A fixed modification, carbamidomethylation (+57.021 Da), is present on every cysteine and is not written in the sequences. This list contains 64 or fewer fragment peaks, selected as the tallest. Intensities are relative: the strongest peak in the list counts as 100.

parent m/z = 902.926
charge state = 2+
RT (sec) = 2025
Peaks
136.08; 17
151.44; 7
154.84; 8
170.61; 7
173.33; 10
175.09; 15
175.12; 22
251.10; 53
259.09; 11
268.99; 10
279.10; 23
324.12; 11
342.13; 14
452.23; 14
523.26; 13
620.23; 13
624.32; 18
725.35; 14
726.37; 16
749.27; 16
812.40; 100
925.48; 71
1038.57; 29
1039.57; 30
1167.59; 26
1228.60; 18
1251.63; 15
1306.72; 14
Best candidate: DYEETELISTTANYR, probability 0.99
Modifications: none | Theoretical neutral mass: 1803.8163 Da | Share of listed intensity explained: 79% | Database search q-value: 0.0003 | Measured neutral mass: 1803.837 Da | Order not shown by the fragments: D1-Y2, E3-T5, N13-Y14
Peak identities:
mz,ion
812.40,y7
925.48,y8
251.10,a2
1039.57,y9 isotope
1038.57,y9
1167.59,y10
279.10,b2
175.12,y1
624.32,y5
136.08,imm Y
749.27,b6-H2O
1251.63,y11-NH3
452.23,y3
725.35,y6
620.23,b5-H2O
523.26,y4
259.09,int. EE

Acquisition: The peptides come from proteins digested with trypsin. Which instrument? Q Exactive.